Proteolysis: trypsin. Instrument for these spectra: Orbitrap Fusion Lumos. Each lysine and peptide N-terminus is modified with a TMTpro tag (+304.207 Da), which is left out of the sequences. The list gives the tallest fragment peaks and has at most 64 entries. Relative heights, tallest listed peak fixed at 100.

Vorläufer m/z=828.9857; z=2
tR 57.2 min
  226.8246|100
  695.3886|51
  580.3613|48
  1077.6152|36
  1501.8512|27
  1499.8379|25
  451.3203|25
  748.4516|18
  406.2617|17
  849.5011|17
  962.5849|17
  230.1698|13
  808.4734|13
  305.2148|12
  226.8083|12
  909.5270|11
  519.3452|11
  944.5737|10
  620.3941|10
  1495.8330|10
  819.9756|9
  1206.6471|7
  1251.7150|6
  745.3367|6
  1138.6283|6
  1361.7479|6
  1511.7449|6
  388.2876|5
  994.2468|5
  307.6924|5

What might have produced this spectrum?
TLTQTLN[+0.9840]EK
Match probability: 99%
Lower-ranked matches: none in contention

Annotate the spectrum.
451.3203 [y1], 580.3613 [y2], 695.3886 [y3], 808.4734 [y4], 909.5270 [y5], 1138.6283 [y7], 1251.7150 [y8], 406.2617 [b1], 519.3452 [b2], 620.3941 [b3], 748.4516 [b4], 849.5011 [b5], 962.5849 [b6], 1077.6152 [b7], 1206.6471 [b8], 944.5737 [b6-H2O], 819.9756 [parent-H2O^2], 305.2148 [whole tag]

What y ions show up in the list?
y1, y2, y3, y4, y5, y7 and y8.

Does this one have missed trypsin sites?
No missed cleavages.

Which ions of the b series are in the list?
b1, b2, b3, b4, b5, b6, b7 and b8.